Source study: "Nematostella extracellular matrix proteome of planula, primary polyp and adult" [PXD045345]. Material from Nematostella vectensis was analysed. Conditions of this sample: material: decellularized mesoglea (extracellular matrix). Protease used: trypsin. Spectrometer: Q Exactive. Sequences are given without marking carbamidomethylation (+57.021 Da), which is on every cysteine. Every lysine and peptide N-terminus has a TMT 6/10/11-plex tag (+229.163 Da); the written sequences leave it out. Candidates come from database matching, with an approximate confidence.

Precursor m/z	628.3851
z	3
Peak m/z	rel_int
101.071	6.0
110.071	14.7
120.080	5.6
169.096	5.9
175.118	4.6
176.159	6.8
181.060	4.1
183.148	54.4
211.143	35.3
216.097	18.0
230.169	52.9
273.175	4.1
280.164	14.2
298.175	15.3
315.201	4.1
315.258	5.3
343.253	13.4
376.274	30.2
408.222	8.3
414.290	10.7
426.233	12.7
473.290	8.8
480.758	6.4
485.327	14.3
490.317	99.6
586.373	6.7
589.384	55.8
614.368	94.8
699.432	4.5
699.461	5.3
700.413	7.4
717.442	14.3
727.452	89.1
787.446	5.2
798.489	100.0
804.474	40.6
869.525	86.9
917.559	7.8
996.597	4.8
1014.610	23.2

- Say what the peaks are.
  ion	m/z
imm(Q)	101.071
int. AP	169.096
int. PL-CO	183.148
int. PL	211.143
int. SQ	216.097
intact tag	230.169
int. PLS-H2O	280.164
int. PLS	298.175
a(1)	315.258
b(1)	343.253
y(1)	376.274
b(2)	414.290
int. PLSQ	426.233
y(2)-NH3	473.290
b(3)	485.327
y(2)	490.317
a(4)	586.373
y(3)	589.384
b(4)	614.368
y(4)-H2O	699.432
a(5)	699.461
y(4)-NH3	700.413
y(4)	717.442
b(5)	727.452
y(5)-NH3	787.446
b(6)	798.489
y(5)	804.474
b(7)	869.525
y(6)	917.559
y(7)-H2O	996.597
y(7)	1014.610

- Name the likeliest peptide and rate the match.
  1. IAAEIAAPLSQVNK | 0.99

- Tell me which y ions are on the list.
  y1, y2, y3, y4, y5, y6 and y7.

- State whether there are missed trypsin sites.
  There are none.

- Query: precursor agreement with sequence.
  The error is +2.2 ppm, given a calculated m/z of 628.3837.

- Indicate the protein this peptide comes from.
  Band 7 domain-containing protein (NEMVEDRAFT_v1g160746, A7RMZ4), residues 366 to 379.